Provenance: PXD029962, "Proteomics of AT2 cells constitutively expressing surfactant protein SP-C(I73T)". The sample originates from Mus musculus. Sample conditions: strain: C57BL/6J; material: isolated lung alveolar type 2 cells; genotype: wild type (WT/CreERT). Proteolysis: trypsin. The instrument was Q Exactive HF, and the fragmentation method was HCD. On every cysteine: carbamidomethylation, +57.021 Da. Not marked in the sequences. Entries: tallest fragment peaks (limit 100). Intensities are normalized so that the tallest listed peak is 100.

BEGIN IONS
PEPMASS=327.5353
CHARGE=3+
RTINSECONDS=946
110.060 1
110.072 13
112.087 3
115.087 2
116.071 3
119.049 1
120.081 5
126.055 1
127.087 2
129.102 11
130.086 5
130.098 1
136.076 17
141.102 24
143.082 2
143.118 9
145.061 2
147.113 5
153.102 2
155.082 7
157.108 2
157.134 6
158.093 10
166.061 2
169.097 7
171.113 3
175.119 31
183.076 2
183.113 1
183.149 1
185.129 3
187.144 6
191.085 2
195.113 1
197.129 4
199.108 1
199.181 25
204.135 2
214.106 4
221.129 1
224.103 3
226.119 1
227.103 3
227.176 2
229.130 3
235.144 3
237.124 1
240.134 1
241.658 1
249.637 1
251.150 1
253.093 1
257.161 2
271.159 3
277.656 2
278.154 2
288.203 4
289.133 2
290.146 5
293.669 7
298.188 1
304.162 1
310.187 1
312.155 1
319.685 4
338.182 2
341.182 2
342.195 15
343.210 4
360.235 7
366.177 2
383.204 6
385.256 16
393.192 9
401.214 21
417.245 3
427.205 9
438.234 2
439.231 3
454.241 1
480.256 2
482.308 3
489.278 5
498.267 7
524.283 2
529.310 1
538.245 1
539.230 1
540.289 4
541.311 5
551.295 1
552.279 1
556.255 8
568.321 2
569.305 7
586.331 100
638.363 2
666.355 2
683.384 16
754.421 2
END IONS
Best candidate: LLITIHDR - high, 95%
Mods: none
Molecular formula: C44H77N13O12
Theoretical neutral mass: 979.5815 Da
Mass error: +2.7 ppm
Cleavages seen: 5 of 7
Annotation: y_1 175.119, a_2 199.181, H immonium 110.072, y_1-NH3 158.093, y_3 427.205, y_2 290.146, y_3++ 214.106, y_4 540.289, R-NH3 immonium 112.087, b_2 227.176, y_1-H2O 157.108, y_6 754.421